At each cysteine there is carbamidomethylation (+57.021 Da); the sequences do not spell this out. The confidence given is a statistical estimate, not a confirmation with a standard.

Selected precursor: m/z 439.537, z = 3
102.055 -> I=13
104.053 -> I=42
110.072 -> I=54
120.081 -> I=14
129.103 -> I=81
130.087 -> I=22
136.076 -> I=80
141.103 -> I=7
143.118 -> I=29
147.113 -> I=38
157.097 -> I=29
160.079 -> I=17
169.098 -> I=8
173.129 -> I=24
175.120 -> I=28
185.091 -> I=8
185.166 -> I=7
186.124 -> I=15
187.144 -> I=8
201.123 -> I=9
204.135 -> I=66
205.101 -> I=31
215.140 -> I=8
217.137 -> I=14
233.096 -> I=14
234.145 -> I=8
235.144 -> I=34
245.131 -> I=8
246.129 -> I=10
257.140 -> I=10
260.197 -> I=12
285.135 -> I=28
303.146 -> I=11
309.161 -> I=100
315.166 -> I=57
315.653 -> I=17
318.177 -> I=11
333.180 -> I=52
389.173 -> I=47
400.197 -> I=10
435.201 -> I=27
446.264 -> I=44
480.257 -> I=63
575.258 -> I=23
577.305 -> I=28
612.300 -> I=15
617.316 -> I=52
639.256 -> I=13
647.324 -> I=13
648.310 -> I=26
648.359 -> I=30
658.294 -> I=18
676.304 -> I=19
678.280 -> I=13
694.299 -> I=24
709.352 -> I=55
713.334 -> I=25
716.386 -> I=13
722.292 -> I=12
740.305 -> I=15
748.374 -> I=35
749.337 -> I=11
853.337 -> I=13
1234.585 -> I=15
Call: YRDM(ox)GTMIEGK 99%
PTMs: oxidation on M4
Theoretical neutral mass: 1315.5901 Da
Bonds covered: 7 of 10
Source protein: Elongation factor 1-alpha (SMACR_03426, A0A8S8ZCE2)
Location: 539-549
Organism: Sordaria macrospora
Precursor neutral mass: 1315.589 Da
Order taken from the database: Y1-D3, M4-G5
Annotation: 129.103 is y1-H2O; 136.076 is imm Y; 204.135 is y2; 315.166 is y3-H2O; 333.180 is y3; 446.264 is y4; 104.053 is imm M; 147.113 is y1; 577.305 is y5; 435.201 is b3; 575.258 is b5-CH4SO; 130.087 is y1-NH3; 676.304 is b6-CH4SO; 186.124 is y2-H2O; 740.305 is b6; 853.337 is b7-H2O; 102.055 is imm E; 639.256 is b5; 722.292 is b6-H2O; 303.146 is b2-NH3

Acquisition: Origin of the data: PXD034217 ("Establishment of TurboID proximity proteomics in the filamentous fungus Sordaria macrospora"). The sample was obtained from Sordaria macrospora. Experimental condition: material: mycelium; medium: Sordaria Westergaard's medium with 50 nM biotin and 40 mg/L arginine; time: 4 days growth; treatment: biotin boost 10 µM, 30 min; extract: biotin affinity purification (Strep-Tactin). Protease for the digest: trypsin. The instrument in this experiment was Q Exactive HF. Fragment peaks have been charge-reduced to 1+ wherever their charge could be determined.